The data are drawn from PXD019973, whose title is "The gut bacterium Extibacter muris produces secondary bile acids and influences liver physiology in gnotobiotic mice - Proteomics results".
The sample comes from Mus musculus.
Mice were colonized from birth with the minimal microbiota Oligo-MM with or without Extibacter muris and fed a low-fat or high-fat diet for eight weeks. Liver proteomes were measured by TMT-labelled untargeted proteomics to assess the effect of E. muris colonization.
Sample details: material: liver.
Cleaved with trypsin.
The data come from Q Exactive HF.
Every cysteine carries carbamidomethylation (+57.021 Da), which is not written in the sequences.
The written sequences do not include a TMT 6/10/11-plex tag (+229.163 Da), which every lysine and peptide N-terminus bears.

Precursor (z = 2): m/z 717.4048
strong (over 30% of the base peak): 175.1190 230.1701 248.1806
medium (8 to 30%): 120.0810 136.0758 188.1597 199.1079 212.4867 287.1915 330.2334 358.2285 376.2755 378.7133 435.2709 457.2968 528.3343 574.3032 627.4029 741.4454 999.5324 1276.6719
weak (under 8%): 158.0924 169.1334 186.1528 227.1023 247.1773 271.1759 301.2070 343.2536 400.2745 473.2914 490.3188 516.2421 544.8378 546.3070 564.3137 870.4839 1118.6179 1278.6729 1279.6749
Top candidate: GAVAVNEEFLR
Reliability: 99%
Also possible: none close
PTMs: only the fixed ones; Calculated monoisotopic mass: 1432.7877 Da; Precursor mass error: +5.1 ppm; Share of listed intensity explained: 54%; Bonds covered: 9 of 10; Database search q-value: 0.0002; Residues the ladder does not order: F9-L10
Matched peaks:
120.0810,imm(F)
158.0924,y1-NH3+
175.1190,y1+
230.1701,intact tag
271.1759,y2-NH3+
287.1915,b1+
330.2334,a2+
358.2285,b2+
435.2709,y3+
457.2968,b3+
528.3343,b4+
546.3070,y4-H2O+
564.3137,y4+
574.3032,y10++
627.4029,b5+
741.4454,b6+
870.4839,b7+
999.5324,b8+